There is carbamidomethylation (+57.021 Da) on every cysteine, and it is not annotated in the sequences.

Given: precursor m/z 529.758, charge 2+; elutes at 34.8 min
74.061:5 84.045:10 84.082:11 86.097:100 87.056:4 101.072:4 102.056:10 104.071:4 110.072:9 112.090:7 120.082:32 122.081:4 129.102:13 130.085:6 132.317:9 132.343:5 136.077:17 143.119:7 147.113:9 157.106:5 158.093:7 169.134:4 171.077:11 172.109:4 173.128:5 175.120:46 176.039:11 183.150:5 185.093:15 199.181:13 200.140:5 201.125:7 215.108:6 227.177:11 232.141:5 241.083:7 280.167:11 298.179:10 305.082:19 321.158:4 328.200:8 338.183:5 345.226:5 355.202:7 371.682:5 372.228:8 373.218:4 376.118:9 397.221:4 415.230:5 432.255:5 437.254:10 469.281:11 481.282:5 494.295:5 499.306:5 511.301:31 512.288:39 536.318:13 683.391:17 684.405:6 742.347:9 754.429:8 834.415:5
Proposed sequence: [Formyl]-M[Oxidation]EAFVVYR 0.90
PTMs: formylation on the N-terminus and oxidation on M1 | Formula: C48H71N11O14S | Calculated mass: 1057.4903 Da | Share of listed intensity explained: 32% | Bond coverage: 7 of 7 | From protein: Prostaglandin reductase 1 (PTGR1, Q14914) | Residues: 267-274 | Species: Homo sapiens | Neutral mass: 1057.501 Da
Assigned peaks: 175.120 y1 | 338.183 y2 | 437.254 y3 | 536.318 y4 | 683.391 y5 | 754.429 y6 | 176.039 b1 | 305.082 b2 | 376.118 b3 | 158.093 y1-NH3 | 321.158 y2-NH3 | 241.083 b2-CH4SO | 84.045 immonium E-H2O | 102.056 immonium E | 120.082 immonium F | 136.077 immonium Y

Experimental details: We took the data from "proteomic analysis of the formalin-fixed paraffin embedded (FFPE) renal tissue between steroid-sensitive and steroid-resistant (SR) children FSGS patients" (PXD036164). Species of origin: Homo sapiens. FFPE sections deparaffinized (xylene, ethanol series), lysed/reduced/alkylated at 99°C, trypsin digested, C18 desalted; EASY-nLC 1200 C18 75 min gradient on Q Exactive HF-X, DDA, HCD. Conditions of this sample: material: kidney biopsy, formalin-fixed paraffin-embedded; clinical group: focal segmental glomerulosclerosis (children). Peptides were generated by digestion with trypsin. Ion dissociation was performed by HCD.